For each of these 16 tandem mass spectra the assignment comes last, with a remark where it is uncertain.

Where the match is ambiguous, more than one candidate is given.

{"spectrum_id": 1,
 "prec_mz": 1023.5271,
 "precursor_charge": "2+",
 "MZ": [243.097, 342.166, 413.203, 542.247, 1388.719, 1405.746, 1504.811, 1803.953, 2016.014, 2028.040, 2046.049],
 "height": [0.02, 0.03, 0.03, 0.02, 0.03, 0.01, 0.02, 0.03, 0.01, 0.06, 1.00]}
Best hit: (+42.01)-AEVAEVSTSSASELLAAGRR (high)
Modified residues: acetylation on the N-terminus; Stretches of unproven order: A1-E2, S7-R20
Peak labels: precursor 2046.049, b4 413.203, b3 342.166, y14-NH3 1388.719, y18 1803.953, y15 1504.811, b5 542.247, b2 243.097, y14 1405.746

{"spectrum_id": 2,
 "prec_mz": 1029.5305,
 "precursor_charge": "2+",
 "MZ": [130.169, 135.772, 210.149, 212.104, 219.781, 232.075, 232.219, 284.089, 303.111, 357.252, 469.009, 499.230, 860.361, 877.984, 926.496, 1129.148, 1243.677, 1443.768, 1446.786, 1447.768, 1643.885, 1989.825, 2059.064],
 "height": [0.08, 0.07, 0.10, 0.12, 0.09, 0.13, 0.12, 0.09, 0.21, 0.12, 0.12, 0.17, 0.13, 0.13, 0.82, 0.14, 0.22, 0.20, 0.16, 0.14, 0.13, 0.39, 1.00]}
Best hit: AC(+57.02)ALTVAETSKPGDTQAPLK (low)
Peak labels: y9 926.496, b3 303.111, b5-H2O 499.230, b2 232.075, y3 357.252

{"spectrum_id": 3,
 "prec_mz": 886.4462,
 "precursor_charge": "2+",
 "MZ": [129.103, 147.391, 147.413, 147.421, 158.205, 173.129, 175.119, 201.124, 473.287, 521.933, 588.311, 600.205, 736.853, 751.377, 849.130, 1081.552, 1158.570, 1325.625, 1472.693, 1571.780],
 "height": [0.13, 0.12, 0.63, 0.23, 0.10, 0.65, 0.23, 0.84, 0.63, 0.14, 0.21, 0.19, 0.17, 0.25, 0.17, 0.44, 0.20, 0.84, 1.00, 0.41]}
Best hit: TVVFDETTKYDGLQR (very high)
Modified residues: none; Stretches of unproven order: T1-V2, D5-E6, T7-K9, G12-Q14
Peak labels: y12 1472.693, b2 201.124, y11 1325.625, a2 173.129, y4 473.287, y9 1081.552, y13 1571.780, y6 751.377, y1 175.119, y5 588.311, y12^2 736.853

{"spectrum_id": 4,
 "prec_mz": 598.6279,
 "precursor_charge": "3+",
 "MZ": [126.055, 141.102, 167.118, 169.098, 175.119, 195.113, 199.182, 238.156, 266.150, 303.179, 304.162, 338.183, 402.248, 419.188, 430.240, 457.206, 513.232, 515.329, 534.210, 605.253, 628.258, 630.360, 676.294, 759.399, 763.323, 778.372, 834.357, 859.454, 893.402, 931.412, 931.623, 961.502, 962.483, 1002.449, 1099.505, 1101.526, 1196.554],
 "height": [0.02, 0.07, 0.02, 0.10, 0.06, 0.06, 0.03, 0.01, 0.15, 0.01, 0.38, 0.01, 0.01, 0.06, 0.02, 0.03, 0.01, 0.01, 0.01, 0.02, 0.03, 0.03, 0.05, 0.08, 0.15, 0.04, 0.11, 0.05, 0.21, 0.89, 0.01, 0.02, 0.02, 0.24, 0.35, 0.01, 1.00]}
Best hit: ILNSGNSM(+15.99)TTEDIVQR (high)
Modified residues: oxidation on M8; Stretches of unproven order: I1-M8
Peak labels: y6 759.399, y1 175.119, a2 199.182, y5 630.360, y8 961.502, y3 402.248, y4 515.329, y2 303.179

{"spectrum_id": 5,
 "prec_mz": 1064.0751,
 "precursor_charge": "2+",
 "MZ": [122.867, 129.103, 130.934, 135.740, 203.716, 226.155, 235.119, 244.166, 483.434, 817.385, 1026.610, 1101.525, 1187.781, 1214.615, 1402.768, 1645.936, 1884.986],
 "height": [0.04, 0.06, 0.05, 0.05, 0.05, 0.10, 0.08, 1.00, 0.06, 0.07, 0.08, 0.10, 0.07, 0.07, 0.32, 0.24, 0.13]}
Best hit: (-17.03)-QAIADPHTGNLLLTAGIVDPK (high)
Modified residues: cyclisation to pyroglutamate on the N-terminus; Stretches of unproven order: Q1-D5, P6-T8, G9-L11, L13-D19, P20-K21
Peak labels: y2 244.166, y16 1645.936, y2-H2O 226.155, b11 1101.525, y10 1026.610, internal-PH 235.119, b12 1214.615, b8 817.385, y1-H2O 129.103

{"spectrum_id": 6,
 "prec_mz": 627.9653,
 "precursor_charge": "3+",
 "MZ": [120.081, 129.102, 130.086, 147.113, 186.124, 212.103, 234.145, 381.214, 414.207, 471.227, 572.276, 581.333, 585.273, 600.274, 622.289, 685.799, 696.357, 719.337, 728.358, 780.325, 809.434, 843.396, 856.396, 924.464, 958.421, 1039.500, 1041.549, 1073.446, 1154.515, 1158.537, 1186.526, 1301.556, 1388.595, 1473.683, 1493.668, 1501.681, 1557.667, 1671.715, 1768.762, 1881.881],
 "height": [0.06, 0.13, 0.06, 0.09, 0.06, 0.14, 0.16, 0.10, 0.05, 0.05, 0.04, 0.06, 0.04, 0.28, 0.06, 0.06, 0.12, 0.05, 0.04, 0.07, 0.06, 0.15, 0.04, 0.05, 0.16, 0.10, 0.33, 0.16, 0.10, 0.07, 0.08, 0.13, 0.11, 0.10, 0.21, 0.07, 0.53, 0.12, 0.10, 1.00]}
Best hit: REQGEKDDDLDSIFSK (very high)
Modified residues: none; Stretches of unproven order: R1-Q3
Peak labels: precursor 1881.881, b5 600.274, b9 1073.446, y2 234.145, b8 958.421, b7 843.396, y1-H2O 129.102, b11 1301.556, y6 696.357, b12 1388.595, y10 1154.515, y9 1039.500, y3 381.214, a13 1473.683, y1 147.113, b10 1186.526, b13 1501.681, a10 1158.537, b12-H2O^2 685.799, y5 581.333, y7 809.434, imm(F) 120.081, y1-NH3 130.086, precursor-NH3^3 622.289, b4 471.227, y8 924.464, b3 414.207, a5 572.276, b6 728.358

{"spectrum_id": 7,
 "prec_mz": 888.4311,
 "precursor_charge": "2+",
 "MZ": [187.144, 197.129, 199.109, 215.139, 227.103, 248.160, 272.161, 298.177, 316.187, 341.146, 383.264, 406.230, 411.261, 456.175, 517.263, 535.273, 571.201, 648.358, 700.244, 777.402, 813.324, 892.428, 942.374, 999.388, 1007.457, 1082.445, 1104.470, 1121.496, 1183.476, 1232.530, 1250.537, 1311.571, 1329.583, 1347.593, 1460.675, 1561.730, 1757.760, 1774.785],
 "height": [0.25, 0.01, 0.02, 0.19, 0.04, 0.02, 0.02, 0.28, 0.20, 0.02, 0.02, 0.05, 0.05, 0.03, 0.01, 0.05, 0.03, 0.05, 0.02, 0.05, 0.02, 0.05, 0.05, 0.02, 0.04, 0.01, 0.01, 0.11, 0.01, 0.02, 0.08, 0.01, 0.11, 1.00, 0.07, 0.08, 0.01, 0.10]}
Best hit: TITLPENDDELEGTTK (very high)
Modified residues: none; Stretches of unproven order: T1-I2, G13-T14, T15-K16
Peak labels: y12 1347.593, b3-H2O 298.177, a2 187.144, b3 316.187, b2 215.139, y10 1121.496, y12-H2O 1329.583, y14 1561.730, y11 1250.537, y13 1460.675, y7 777.402, y8 892.428, y5 535.273, y4 406.230, y6 648.358, b4-H2O 411.261, internal-PE 227.103, y9 1007.457, internal-PENDD 571.201, internal-PEND 456.175, internal-PENDDE 700.244, y11-H2O 1232.530, internal-PE-CO 199.109, internal-PEN 341.146, y2 248.160, b2-H2O 197.129, y5-H2O 517.263, y10-NH3 1104.470

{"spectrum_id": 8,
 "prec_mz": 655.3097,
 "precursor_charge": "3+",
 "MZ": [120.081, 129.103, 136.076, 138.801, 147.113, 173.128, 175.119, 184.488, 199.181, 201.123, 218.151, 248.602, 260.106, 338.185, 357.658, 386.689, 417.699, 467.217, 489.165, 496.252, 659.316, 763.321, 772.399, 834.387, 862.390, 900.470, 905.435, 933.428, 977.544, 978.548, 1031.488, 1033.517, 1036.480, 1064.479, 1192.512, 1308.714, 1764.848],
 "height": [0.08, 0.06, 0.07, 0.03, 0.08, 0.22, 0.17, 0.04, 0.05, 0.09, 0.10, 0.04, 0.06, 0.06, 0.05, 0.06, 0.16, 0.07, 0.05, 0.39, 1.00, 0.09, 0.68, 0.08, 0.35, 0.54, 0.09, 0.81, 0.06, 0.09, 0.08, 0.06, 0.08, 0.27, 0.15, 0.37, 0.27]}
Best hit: FC(+57.02)RPDSVAMQLYSAYR (very high)
Modified residues: carbamidomethylation on C2; Stretches of unproven order: F1-S6, S13-A14
Peak labels: y5 659.316, b8 933.428, y6 772.399, y7 900.470, y4 496.252, b7 862.390, b9 1064.479, y1 175.119, b10 1192.512, a8 905.435, b6 763.321, imm(F) 120.081, y8 1031.488, imm(Y) 136.076, b8^2 467.217, internal-MQ 260.106, y2 338.185

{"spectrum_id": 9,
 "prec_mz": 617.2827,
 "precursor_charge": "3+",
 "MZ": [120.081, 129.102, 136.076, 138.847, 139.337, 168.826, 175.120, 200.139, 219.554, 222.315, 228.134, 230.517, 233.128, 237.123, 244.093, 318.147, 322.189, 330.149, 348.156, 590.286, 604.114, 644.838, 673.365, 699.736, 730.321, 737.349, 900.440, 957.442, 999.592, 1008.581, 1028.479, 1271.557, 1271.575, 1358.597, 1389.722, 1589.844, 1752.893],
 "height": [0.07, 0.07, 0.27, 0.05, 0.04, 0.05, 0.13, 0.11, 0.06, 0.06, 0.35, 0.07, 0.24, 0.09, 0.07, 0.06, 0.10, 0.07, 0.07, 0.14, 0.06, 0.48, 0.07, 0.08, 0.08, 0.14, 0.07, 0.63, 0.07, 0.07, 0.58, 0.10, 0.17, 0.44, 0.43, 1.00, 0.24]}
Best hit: INYTSGGEAGYFHMFR (very high)
Modified residues: none; Stretches of unproven order: I1-N2, G6-E8, G10-Y11, H13-M14
Peak labels: y7 957.442, y8 1028.479, y12 1358.597, b2 228.134, imm(Y) 136.076, y4 590.286, y5 737.349, y1 175.120, a2 200.139, y11 1271.557, y2 322.189, y13^2 730.321, internal-GGE 244.093, imm(F) 120.081

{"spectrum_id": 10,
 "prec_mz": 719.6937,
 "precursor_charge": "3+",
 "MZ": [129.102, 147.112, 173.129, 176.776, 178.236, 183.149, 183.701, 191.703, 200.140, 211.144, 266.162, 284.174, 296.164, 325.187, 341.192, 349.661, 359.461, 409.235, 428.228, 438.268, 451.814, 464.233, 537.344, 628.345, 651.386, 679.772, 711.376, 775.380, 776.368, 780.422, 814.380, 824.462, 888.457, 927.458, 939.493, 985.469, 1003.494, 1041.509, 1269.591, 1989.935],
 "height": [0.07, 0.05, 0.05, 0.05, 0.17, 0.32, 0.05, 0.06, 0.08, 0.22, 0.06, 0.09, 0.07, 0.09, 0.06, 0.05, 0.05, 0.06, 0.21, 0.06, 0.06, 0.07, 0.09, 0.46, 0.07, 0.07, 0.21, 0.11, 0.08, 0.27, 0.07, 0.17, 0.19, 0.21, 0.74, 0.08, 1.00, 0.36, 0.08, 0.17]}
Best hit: IPINVNEM(+15.99)NIDLM(+15.99)SISGHK (very high)
Modified residues: oxidation on M8 and oxidation on M13; Stretches of unproven order: I1-P2, I3-N4, S14-I15
Peak labels: y9 1003.494, y9-CH4SO 939.493, y6 628.345, b9 1041.509, a2 183.149, b7 780.422, b2 211.144, b8 927.458, y7-CH4SO 711.376, y4 428.228, y8 888.457, y8-CH4SO 824.462, y7 775.380, b5 537.344, internal-PIN 325.187, y2 284.174, b11 1269.591, y9-H2O 985.469, b6 651.386, y1-H2O 129.102, y3 341.192, y2-H2O 266.162, b4 438.268, y1 147.112

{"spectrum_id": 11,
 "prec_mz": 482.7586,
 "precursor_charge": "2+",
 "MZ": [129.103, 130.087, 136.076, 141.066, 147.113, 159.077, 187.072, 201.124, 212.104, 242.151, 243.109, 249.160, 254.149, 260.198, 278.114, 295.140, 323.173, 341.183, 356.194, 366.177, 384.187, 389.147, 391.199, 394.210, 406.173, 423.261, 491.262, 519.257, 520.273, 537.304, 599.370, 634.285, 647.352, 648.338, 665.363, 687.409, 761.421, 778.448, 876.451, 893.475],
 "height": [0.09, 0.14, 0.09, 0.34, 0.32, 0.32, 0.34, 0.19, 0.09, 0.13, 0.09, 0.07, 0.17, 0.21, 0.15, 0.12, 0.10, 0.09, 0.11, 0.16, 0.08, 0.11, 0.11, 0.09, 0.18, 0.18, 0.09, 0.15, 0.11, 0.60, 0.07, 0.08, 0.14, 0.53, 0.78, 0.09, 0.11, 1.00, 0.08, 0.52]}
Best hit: ADLQNYIK (very high)
Modified residues: none; Stretches of unproven order: none
Peak labels: y6 778.448, y5 665.363, y4 537.304, y5-NH3 648.338, y7 893.475, b2 187.072, y1 147.113, a2 159.077, y2 260.198, internal-QNY 406.173, y3 423.261, internal-NY 278.114, internal-LQNY 519.257, y1-NH3 130.087, internal-LQ 242.151, y4-NH3 520.273, internal-NYI 391.199, internal-LQN 356.194, y6-NH3 761.421, y1-H2O 129.103, imm(Y) 136.076, internal-QN 243.109, y7-NH3 876.451

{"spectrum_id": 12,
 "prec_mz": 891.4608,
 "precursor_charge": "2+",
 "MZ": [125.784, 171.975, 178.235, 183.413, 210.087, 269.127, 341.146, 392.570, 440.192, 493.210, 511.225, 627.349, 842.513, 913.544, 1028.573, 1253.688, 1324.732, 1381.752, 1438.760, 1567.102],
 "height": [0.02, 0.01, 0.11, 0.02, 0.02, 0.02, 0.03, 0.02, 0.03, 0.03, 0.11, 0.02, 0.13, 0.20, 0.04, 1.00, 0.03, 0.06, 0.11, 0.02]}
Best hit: GAGSAGGAPGADAPLSASLVR (high)
Modified residues: none; Stretches of unproven order: G1-A5, P9-A11, P14-R21
Peak labels: y13 1253.688, y9 913.544, y8 842.513, b8-H2O 511.225, y16 1438.760, y15 1381.752, y10 1028.573, internal-PGAD 341.146, b7-H2O 440.192, y14 1324.732, y13^2 627.349

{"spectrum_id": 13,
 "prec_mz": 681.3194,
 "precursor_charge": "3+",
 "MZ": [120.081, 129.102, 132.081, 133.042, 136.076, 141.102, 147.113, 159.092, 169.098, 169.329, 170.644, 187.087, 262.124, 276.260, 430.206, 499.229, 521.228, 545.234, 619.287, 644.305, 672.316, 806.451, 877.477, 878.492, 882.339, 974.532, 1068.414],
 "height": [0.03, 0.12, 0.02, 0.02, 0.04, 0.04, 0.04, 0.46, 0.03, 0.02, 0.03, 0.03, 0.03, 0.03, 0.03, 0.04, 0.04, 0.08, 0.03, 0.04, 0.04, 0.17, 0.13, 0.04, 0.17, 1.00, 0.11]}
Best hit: NKYDSGC(+57.02)GWPAFNDVLAK (high)
Modified residues: carbamidomethylation on C7; Stretches of unproven order: N1-D4, S5-G8, F12-A17
Peak labels: y9 974.532, imm(W) 159.092, y7 806.451, b8 882.339, y8 877.477, y1-H2O 129.102, b9 1068.414, internal-PAFND 545.234, y1 147.113, imm(Y) 136.076, internal-PAFNDV 644.305, b4 521.228, internal-PA-CO 141.102, imm(F) 120.081, internal-PAFN 430.206, internal-PA 169.098, imm(C(cam)) 133.042

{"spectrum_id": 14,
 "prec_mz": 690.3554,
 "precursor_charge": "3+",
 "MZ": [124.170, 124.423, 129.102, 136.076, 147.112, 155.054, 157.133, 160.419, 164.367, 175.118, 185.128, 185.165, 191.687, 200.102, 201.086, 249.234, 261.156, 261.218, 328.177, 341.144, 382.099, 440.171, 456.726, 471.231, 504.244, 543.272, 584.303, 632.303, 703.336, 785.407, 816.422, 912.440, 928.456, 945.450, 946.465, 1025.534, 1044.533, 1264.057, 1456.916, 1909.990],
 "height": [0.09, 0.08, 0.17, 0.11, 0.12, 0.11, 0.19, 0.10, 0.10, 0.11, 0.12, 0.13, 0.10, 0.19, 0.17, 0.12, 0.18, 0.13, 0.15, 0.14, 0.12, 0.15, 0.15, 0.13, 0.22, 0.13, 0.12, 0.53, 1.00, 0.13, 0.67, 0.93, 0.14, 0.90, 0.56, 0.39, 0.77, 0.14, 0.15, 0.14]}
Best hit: LAAEAQAQELVELAQQDNK (very high)
Modified residues: none; Stretches of unproven order: L1-A2, A3-Q6, A7-E9, V11-E12, Q16-D17
Peak labels: y6 703.336, b9 912.440, y9 1044.533, y7 816.422, y5 632.303, b10 1025.534, y4 504.244, internal-AQ 200.102, a2 157.133, y2 261.156, internal-AE 201.086, y1-H2O 129.102, b6 584.303, b2 185.128, y1 147.112

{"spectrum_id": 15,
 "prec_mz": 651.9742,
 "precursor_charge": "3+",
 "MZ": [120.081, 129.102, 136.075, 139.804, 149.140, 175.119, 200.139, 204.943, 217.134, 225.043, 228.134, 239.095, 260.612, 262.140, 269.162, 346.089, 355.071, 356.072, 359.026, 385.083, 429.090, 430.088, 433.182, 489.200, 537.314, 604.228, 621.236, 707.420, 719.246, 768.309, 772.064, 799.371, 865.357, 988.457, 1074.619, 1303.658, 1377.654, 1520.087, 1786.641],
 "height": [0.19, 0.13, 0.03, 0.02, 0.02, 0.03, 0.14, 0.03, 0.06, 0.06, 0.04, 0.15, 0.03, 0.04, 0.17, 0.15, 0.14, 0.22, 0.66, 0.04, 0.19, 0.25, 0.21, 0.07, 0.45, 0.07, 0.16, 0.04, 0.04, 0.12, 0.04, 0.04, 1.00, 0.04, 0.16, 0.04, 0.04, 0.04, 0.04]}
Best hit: GVLDVSNSFAVPFDEDDK (low)
Peak labels: y7 865.357, y7^2 433.182, imm(F) 120.081, y5 621.236, a2 129.102, y6 768.309, internal-PFDED 604.228, internal-PFDE 489.200, internal-PFDEDD 719.246, y2 262.140

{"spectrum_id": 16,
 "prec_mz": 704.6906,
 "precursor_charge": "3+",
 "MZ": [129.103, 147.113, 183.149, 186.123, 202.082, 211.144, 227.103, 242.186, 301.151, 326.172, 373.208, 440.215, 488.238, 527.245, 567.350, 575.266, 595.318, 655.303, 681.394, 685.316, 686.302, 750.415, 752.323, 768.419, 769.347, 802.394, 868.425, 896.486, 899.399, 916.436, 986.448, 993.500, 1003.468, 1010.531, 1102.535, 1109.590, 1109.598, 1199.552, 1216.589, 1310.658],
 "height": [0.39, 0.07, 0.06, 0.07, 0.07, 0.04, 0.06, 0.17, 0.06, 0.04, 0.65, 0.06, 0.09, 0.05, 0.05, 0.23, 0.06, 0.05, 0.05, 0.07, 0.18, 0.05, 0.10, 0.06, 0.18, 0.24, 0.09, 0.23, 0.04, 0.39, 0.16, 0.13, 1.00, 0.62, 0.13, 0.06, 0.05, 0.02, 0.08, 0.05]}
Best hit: KLPLDNSQNVSNVQSDPEK (very high)
Modified residues: none; Stretches of unproven order: K1-L2, P3-D5, V13-Q14, P17-E18
Peak labels: y9 1003.468, y3 373.208, b9 1010.531, y8 916.436, y1-H2O 129.103, y7 802.394, y5 575.266, b8 896.486, y6-NH3 686.302, b2 242.186, y9-NH3 986.448, y10 1102.535, b9-NH3 993.500, y4 488.238, y11 1216.589, y6-H2O 685.316, y1 147.113, internal-NS 202.082, internal-PE 227.103, internal-LP-CO 183.149, b7 768.419, internal-NVS 301.151, internal-PLDN 440.215, internal-PLDNSQ 655.303, internal-PLDNS 527.245, b12 1310.658, b10 1109.598, b6 681.394, b5 567.350, b7-H2O 750.415, internal-PLD 326.172, internal-LP 211.144, y11-NH3 1199.552

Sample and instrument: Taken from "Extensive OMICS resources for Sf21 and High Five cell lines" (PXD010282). Species in the dataset: Spodoptera frugiperda and Trichoplusia ni. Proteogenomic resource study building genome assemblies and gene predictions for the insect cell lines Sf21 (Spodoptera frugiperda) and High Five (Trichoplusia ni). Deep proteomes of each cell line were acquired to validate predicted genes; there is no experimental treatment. The protein sample was treated with trypsin for digestion. The software merged each recognised isotope cluster into one peak at charge 1.